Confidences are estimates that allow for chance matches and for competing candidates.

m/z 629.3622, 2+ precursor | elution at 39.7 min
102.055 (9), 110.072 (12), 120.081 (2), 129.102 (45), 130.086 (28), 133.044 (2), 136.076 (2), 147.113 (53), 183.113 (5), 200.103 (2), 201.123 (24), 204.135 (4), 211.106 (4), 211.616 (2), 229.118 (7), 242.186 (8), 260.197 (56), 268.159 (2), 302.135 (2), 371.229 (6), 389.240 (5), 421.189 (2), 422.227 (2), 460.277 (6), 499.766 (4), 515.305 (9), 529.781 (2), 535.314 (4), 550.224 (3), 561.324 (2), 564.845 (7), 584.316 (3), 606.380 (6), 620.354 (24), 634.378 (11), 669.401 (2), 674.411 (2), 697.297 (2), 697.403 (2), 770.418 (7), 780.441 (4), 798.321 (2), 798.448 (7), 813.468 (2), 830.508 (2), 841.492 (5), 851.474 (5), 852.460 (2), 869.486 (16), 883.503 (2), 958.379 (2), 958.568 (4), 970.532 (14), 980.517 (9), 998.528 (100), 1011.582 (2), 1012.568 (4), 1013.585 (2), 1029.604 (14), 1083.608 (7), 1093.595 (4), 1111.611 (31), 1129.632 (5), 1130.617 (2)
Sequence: EVAQRITAELK [99%]
PTMs: none
Error: +0.8 ppm
Share of listed intensity explained: 84%
Bond coverage: 10 of 10
Order not fixed by the main ion series: none
Explained peaks: 102.06 = a1 | 129.10 = y1-H2O | 130.09 = y1-NH3 | 147.11 = y1 | 200.10 = internal AQ | 201.12 = a2 | 211.11 = b2-H2O | 229.12 = b2 | 242.19 = y2-H2O | 260.20 = y2 | 302.14 = internal TAE | 371.23 = y3-H2O | 389.24 = y3 | 460.28 = y4 | 499.77 = b9²⁺ | 515.31 = y9²⁺ | 561.32 = y5 | 564.85 = y10²⁺ | 584.32 = b5 | 620.35 = prec-H2O²⁺ | 669.40 = a6 | 674.41 = y6 | 697.40 = b6 | 780.44 = b7-H2O | 798.45 = b7 | 830.51 = y7 | 841.49 = a8 | 851.47 = b8-H2O | 852.46 = b8-NH3 | 869.49 = b8 | 958.57 = y8 | 970.53 = a9 | 980.52 = b9-H2O | 998.53 = b9 | 1029.60 = y9 | 1093.60 = b10-H2O | 1111.61 = b10
Likely co-fragmented peptide: RHQLVHTGEKPFQC[+57.0215]TFEGC[+57.0215]GK, 4+, precursor 629.80. Ions: 204.14 = y2 | 421.19 = y4 | 422.23 = b3 | 535.31 = b4 | 634.38 = b5 | 697.30 = y6 | 958.38 = y8

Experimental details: Organism: Homo sapiens. Sample conditions: strain: U2OS; extract: His10-SUMO-2 conjugate purification (denaturing). For digestion, trypsin was used. Precursors were fragmented using HCD.